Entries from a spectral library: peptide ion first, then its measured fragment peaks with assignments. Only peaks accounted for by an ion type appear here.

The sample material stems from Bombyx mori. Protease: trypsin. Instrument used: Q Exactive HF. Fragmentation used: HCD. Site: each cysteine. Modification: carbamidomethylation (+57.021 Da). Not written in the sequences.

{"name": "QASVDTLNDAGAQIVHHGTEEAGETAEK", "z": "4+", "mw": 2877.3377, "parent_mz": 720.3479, "ms2": [[129.102, 23, "y1-H2O"], [130.086, 8, "y1-NH3"], [147.113, 13, "y1"], [172.108, 13, "a2"], [200.104, 15, "b2"], [230.078, 11, "internal-ND"], [369.177, 8, "b4-NH3"], [584.269, 15, "b6-H2O"], [585.255, 8, "b6-NH3"], [705.343, 8, "y7"], [715.841, 56, "p-H2O++++"], [716.091, 100, "p-NH3++++"], [716.342, 74, "p-NH3++++ isotope"], [759.698, 8, "y22+++"], [793.382, 12, "y23+++"], [804.387, 10, "y15++"], [831.723, 31, "y24+++"], [859.905, 9, "y16-NH3++"], [868.418, 10, "y16++"], [893.757, 11, "y26+++"], [932.447, 43, "y18++"], [967.966, 19, "y19++"], [1025.480, 13, "y20++"], [1082.502, 22, "y21++"], [1121.499, 15, "y11"], [1258.557, 15, "y12"], [1395.618, 9, "y13"]]}
Conf.: very strong